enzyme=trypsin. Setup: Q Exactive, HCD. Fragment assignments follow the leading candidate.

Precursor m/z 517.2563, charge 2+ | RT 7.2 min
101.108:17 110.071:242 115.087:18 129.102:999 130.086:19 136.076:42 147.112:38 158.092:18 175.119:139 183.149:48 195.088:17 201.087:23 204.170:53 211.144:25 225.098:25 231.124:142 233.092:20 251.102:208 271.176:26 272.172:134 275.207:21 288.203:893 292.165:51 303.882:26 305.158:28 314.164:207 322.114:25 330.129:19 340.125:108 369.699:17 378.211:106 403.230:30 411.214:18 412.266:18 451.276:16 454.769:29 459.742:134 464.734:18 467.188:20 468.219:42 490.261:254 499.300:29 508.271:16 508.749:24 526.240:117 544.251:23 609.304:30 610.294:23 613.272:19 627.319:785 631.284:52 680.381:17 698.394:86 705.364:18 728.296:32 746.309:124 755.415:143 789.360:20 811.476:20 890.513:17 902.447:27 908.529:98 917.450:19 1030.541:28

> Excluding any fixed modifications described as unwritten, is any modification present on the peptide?
Negative.

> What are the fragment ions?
{"y2": 288.203, "y5": 627.319, "y4": 490.261, "imm. H": 110.071, "a2": 251.102, "y5 2+": 314.164, "y6": 755.415, "y1": 175.119, "y7 2+": 459.742, "b6": 746.309, "b4-H2O": 526.240, "int(HSD)": 340.125, "y6 2+": 378.211, "b5": 631.284, "int(YK)": 292.165, "int(KHSD)": 468.219, "imm. Y": 136.076, "b6-H2O": 728.296, "y5-H2O": 609.304, "y3": 403.230, "y5-H2O 2+": 305.158, "y2-NH3": 271.176, "int(HSD-H2O)": 322.114, "int(HS)": 225.098, "y5-NH3": 610.294, "b4": 544.251, "b5-H2O": 613.272, "y1-NH3": 158.092, "y6-NH3 2+": 369.699, "imm. K": 101.108}

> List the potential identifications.
  DYKHSDLR | very strong